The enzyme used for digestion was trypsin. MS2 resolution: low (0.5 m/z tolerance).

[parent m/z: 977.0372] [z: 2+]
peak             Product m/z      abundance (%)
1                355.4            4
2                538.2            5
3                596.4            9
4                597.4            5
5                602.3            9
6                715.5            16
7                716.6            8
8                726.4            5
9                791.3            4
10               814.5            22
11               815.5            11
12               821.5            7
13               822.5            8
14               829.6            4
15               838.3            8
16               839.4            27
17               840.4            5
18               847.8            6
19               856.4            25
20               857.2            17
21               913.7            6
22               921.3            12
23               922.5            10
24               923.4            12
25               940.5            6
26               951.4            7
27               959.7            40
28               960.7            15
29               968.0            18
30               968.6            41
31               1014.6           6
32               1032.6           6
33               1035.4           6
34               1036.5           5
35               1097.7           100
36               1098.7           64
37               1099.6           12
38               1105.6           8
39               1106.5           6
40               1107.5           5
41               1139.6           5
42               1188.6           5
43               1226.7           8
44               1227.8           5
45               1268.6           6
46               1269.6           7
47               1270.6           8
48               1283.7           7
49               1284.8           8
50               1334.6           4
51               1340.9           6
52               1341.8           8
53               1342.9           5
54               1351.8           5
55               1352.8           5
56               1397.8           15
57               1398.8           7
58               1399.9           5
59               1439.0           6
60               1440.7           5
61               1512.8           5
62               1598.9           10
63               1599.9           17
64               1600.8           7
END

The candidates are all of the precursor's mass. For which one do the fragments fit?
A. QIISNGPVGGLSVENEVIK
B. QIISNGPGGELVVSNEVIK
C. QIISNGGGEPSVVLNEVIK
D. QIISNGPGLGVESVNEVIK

Candidate C. The b and y ions that match come to 9 for A, 7 for B, 14 for C and 8 for D.

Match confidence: 0.99
Ions assigned:
ion	m/z
b3	355.4
b5-H2O	538.2
b6-NH3	596.4
b6-NH3 M+1	597.4
y5	602.3
y6	715.5
y6 M+1	716.6
y7	814.5
y7 M+1	815.5
b9-H2O	838.3
b9-NH3	839.4
b9-NH3 M+1	840.4
b9	856.4
precursor-H2O^2+	968.0
y10	1097.7
y10 M+1	1098.7
b12	1139.6
y11	1226.7
y11 M+1	1227.8
y12	1283.7
b14-NH3	1334.6
y13	1340.9
b14	1351.8
y14	1397.8
y14 M+1	1398.8
y16	1598.9